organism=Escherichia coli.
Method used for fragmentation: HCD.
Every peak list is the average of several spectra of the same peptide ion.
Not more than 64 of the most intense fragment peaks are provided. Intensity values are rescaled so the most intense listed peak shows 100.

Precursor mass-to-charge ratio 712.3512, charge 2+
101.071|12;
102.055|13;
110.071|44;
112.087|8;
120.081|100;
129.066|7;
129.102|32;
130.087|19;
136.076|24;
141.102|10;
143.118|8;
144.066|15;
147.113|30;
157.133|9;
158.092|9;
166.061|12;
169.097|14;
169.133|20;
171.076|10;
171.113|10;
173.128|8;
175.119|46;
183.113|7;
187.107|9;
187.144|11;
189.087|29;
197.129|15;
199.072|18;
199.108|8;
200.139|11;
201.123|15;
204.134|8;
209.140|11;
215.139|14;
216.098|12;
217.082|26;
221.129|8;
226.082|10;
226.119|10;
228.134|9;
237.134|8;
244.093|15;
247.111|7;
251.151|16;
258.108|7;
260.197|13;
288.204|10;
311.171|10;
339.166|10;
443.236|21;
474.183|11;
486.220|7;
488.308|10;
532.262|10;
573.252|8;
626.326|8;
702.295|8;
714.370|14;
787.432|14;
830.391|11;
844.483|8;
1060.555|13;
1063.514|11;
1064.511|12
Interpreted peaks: 120.081: imm F; 129.102: y1-H2O; 147.113: y1; 189.087: a2; 217.082: b2; 130.087: y1-NH3; 199.072: b2-H2O; 102.055: imm E; 260.197: y2; 1060.555: y9; 101.071: imm Q; 474.183: int. N[+0.9840]TEQ; 488.308: y4; 844.483: y7; 486.220: int. EQVE
ID: DTFN[+0.9840]TEQVEVIK
Confidence in the match: confident
Calculated monoisotopic mass: 1422.6878 Da; Backbone bonds with an ion: 6 of 11; Residues whose order the peaks leave open: D1-T2, N4-T5, E6-V8, E9-V10